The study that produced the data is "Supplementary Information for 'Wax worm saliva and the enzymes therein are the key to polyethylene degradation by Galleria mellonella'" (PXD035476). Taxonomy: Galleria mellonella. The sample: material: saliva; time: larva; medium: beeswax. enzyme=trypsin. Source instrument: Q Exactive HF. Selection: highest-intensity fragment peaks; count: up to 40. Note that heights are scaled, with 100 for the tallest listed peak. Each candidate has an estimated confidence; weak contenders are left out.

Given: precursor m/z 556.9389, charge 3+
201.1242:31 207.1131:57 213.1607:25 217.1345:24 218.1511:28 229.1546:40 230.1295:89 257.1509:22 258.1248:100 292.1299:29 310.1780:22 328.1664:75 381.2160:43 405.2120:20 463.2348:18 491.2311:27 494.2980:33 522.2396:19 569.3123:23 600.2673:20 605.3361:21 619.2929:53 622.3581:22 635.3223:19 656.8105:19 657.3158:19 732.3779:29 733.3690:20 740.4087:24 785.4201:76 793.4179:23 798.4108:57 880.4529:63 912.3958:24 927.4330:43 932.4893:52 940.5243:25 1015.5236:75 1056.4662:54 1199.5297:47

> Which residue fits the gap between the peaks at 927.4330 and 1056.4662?
A difference of 129.0332 is observed; it matches glutamate (E), residue mass 129.0426.

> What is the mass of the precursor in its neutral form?
1667.795 Da, obtained as 3 × (m/z − 1.00728).

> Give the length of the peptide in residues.
It has 13 residues.

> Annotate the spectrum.
569.3123 y(4)
927.4330 y(7)
1056.4662 y(8)
1199.5297 y(9)
600.2673 y(9)++
656.8105 y(10)++
258.1248 b(2)
230.1295 a(2)
657.3158 y(10)++ isotope

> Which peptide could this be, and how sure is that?
AWVLE(me)ENEDKYMK [0.85]; something else [0.15]

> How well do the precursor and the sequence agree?
Computed m/z 556.9361, giving +5.0 ppm error.